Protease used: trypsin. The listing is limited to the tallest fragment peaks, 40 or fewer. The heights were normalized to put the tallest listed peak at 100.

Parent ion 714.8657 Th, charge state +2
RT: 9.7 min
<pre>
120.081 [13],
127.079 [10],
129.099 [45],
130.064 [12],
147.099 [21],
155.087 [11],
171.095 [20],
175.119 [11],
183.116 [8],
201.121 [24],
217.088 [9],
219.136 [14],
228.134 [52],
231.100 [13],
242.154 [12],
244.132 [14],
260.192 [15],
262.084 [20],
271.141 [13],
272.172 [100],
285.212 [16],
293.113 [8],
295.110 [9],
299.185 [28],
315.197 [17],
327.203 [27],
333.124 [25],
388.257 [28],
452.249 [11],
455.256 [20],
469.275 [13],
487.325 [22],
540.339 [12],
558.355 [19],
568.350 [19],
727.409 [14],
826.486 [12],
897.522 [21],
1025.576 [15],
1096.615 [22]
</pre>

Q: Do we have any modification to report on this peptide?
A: Yes, namely oxidation on M1.

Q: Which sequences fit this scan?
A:
#1 M[Oxidation]NAAQAVNINAPAK (99%)

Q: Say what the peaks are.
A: y2-NH3 201.121 | b2 262.084 | int. AAQ 271.141 | y3 315.197 | int. VNI 327.203 | b3 333.124 | y7 727.409 | y8 826.486 | y9 897.522 | y10 1025.576 | y11 1096.615

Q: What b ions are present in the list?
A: b2 and b3.

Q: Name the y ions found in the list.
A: y3, y7, y8, y9, y10 and y11.